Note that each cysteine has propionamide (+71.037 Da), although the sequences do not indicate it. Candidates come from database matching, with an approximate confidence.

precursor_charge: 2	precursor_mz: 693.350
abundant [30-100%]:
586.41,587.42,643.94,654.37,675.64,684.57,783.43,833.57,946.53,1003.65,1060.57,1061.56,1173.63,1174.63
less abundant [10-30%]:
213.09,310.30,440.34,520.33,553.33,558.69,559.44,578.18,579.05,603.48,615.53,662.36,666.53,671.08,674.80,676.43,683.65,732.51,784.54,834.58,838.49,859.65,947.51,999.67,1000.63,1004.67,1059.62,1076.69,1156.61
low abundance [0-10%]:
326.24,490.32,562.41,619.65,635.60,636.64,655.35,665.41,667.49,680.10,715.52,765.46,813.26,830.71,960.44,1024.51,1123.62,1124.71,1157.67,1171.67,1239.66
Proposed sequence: VLLNYETNEYK
Assignment confidence: very strong
Calculated mass: 1384.6874 Da | Bond coverage: 9 of 10 | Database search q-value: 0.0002 | Neutral mass: 1384.685 Da
Peak labels: 310.30 y2 | 553.33 y4 | 654.37 y5 | 783.43 y6 | 946.53 y7 | 1060.57 y8 | 1173.63 y9 | 587.42 y9²⁺ | 643.94 y10²⁺ | 326.24 b3 | 440.34 b4 | 603.48 b5 | 732.51 b6 | 833.57 b7 | 1076.69 b9 | 1239.66 b10 | 765.46 y6-H2O | 1156.61 y9-NH3 | 586.41 b5-NH3 | 715.52 b6-NH3 | 1059.62 b9-NH3 | 684.57 prec-H2O²⁺ | 655.35 y5 13C | 784.54 y6 13C | 834.58 b7 13C | 1061.56 y8 13C | 1157.67 y9-NH3 13C | 1174.63 y9 13C

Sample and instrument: Conditions of this sample: run type: fraction series; organism: Methanosaeta and Candidatus Velamenicoccus archaeovorus (enrichment culture); material: cells; medium: methanogenic medium with limonene as carbon source; extract: 10 000 S pellet (10kS cells); fraction: gel slice 04. For digestion, trypsin was used. Mass spectrometer LTQ Orbitrap Velos, fragmentation CID. Low-resolution MS/MS; allow 0.5 m/z on fragment masses.